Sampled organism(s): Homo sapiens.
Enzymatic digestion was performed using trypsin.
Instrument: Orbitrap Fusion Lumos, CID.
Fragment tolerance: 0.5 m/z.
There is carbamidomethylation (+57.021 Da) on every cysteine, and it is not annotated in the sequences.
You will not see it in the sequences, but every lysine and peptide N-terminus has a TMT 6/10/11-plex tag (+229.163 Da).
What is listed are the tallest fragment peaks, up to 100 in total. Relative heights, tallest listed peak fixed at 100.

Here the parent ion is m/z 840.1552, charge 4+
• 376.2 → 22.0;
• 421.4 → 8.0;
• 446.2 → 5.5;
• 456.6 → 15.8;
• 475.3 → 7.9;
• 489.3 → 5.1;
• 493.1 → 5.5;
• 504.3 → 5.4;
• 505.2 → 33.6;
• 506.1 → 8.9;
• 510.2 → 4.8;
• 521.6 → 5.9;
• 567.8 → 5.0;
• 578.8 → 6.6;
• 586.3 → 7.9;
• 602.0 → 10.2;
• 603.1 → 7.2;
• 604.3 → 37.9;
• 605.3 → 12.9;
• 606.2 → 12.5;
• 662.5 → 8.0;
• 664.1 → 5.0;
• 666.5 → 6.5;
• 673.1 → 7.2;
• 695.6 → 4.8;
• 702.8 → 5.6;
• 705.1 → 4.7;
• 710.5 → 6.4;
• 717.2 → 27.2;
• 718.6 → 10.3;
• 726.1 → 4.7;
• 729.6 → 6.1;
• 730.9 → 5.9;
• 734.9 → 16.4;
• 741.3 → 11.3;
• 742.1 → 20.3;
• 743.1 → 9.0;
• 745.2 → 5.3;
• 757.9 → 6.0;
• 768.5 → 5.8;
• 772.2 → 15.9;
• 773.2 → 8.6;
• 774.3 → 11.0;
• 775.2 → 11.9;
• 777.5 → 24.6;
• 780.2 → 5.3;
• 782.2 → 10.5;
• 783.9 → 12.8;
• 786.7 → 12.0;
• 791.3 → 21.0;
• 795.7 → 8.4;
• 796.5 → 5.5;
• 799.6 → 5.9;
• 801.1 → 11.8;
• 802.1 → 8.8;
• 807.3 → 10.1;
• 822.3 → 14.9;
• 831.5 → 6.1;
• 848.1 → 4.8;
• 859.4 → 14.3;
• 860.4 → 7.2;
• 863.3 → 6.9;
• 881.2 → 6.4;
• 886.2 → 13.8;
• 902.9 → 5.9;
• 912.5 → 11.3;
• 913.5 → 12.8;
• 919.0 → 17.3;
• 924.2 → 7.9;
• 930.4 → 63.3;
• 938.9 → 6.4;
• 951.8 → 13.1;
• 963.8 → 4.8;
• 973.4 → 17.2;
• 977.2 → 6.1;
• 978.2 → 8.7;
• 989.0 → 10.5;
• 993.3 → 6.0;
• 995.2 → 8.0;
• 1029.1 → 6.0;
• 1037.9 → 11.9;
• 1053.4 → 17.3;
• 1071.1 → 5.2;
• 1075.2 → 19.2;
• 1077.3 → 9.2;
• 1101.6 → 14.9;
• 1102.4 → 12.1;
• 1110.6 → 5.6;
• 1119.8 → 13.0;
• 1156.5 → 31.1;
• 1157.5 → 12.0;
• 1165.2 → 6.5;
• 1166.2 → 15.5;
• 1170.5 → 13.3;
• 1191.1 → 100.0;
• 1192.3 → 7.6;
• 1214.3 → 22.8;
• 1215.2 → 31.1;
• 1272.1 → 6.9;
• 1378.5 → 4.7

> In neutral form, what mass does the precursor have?
Neutral mass: 3356.592 Da; formula: (m/z − 1.00728) × 4.

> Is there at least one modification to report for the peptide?
Yes, it has phosphorylation on S13 and phosphorylation on S18.

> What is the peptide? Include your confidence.
LENSVSAPEPDIS(ph)EEELS(ph)PEVIVEK (very strong, 99%)

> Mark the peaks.
mz,ion
376.2,y1+
505.2,y2+
506.1,y2+ isotope
604.3,y3+
605.3,y3+ isotope
741.3,b12++
859.4,b6+
860.4,b6+ isotope
912.5,b7-H2O+
930.4,b7+
938.9,y13++
1053.4,y15++
1075.2,b17++
1101.6,y16++
1156.5,b9+
1157.5,b9+ isotope
1166.2,y17++
1214.3,y18++

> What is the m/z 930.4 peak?
The peak at m/z 930.4 is assigned to b7+, which represents the first 7 residues (LENSVSA), charge 1+.